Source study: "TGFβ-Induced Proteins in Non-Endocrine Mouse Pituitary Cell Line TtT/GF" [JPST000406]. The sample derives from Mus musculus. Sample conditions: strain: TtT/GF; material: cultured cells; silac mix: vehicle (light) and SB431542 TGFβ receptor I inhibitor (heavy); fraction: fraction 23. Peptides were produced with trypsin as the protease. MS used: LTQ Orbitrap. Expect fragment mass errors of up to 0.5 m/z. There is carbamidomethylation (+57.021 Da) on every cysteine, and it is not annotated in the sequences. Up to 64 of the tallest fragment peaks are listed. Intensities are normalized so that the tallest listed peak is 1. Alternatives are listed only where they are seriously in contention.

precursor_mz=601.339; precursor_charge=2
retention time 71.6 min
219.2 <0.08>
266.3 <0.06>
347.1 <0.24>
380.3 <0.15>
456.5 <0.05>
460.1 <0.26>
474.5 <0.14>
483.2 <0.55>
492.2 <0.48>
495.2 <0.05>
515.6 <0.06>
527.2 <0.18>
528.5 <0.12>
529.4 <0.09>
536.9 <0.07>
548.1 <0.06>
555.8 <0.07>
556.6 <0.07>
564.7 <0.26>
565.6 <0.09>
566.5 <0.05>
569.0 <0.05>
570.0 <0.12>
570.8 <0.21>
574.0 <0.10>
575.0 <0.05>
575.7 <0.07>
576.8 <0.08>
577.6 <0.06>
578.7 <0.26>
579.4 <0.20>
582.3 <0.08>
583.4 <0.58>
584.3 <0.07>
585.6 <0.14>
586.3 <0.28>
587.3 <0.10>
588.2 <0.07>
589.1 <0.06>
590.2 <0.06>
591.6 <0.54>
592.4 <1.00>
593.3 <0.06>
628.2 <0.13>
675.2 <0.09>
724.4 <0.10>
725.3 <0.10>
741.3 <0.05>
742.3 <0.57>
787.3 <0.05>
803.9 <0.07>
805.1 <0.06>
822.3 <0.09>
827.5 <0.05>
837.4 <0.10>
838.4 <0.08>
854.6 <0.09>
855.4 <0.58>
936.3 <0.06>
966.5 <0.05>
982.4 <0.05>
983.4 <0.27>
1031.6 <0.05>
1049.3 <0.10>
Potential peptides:
#1 AFQINTFNLK[Label:13C(6)] (confidence 0.99)
PTMs: a heavy SILAC label on K10
Chemical formula: C50[13C]6H86N14O15
Theoretical neutral mass: 1200.6598 Da
Intensity explained: 46%
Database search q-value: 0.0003
Order not shown by the fragments: A1-F2
Interpreted peaks: 592.4 [precursor-H2O 2+]; 855.4 [y7]; 742.3 [y6]; 483.2 [y8-H2O 2+]; 492.2 [y8 2+]; 983.4 [y8]; 460.1 [b4]; 347.1 [b3]; 527.2 [y4]; 628.2 [y5]; 1049.3 [b9]; 837.4 [y7-H2O]; 822.3 [b7]; 675.2 [b6]; 936.3 [b8]; 966.5 [y8-NH3]